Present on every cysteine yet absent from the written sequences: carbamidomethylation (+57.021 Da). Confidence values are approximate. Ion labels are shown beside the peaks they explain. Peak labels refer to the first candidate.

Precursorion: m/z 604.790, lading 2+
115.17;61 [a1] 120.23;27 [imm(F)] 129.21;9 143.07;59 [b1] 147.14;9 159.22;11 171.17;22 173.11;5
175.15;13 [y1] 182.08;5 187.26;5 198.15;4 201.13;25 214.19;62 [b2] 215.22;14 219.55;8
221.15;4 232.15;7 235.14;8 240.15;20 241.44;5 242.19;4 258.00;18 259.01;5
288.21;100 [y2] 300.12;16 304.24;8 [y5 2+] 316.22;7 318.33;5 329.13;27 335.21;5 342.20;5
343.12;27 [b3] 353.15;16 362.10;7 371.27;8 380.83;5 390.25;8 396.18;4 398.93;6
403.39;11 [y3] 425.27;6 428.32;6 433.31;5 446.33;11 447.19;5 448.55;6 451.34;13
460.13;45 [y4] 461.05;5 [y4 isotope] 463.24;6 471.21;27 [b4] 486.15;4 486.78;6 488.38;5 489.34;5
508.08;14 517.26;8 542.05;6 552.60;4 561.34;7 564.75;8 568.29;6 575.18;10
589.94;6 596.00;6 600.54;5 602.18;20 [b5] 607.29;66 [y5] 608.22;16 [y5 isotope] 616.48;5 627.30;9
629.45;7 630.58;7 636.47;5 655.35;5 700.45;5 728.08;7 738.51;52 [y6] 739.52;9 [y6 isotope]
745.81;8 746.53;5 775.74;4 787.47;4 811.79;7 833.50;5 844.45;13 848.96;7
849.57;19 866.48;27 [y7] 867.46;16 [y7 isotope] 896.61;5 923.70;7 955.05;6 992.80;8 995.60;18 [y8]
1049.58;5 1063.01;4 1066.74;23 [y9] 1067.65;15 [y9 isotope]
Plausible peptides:
- [Carbamyl]-VAEQMFGDLR (prob. 90%)
Share of listed intensity explained: 53%; Order not fixed by the main ion series: none

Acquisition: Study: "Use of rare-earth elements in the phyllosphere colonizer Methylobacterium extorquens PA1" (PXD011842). The sample under study is from Methylorubrum extorquens PA1. Sample conditions: strain: PA1; material: bacterial cells. Digestion: trypsin. Fragmentation by HCD; spectra measured on Orbitrap Fusion. Low-resolution MS/MS; allow 0.5 m/z on fragment masses.